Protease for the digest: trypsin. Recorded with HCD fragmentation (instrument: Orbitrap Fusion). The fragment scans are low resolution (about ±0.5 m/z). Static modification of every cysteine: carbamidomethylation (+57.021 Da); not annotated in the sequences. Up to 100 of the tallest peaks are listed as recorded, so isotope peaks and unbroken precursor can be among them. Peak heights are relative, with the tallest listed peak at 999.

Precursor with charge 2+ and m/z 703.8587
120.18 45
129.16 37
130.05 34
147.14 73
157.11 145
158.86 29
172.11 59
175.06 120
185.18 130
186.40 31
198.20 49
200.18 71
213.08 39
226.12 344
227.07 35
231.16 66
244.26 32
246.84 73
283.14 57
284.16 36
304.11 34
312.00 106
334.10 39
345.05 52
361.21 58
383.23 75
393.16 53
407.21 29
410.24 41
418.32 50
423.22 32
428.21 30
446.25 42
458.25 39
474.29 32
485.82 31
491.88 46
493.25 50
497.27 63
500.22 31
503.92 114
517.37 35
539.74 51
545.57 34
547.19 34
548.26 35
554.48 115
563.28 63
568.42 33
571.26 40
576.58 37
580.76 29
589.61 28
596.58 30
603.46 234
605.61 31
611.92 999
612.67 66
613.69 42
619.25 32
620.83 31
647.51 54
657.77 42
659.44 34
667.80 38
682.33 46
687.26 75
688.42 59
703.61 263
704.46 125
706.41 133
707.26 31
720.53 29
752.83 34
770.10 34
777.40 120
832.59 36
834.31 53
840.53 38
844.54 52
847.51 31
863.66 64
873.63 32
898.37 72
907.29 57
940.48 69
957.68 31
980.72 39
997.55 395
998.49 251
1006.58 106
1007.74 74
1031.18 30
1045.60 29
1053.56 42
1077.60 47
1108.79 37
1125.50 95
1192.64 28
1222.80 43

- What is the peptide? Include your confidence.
  ALPQGYATMLGER
Reliability: 99%

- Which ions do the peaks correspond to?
  157.11 = a2 or y1-H2O | 175.06 = y1 | 185.18 = b2 | 304.11 = y2 | 361.21 = y3 | 393.16 = b4-NH3 | 410.24 = b4 | 474.29 = y4 | 554.48 = y10-H2O(2+) | 611.92 = y11(2+) | 706.41 = y6 | 707.26 = y6+i | 777.40 = y7 | 940.48 = y8 | 997.55 = y9 | 998.49 = y9+i | 1125.50 = y10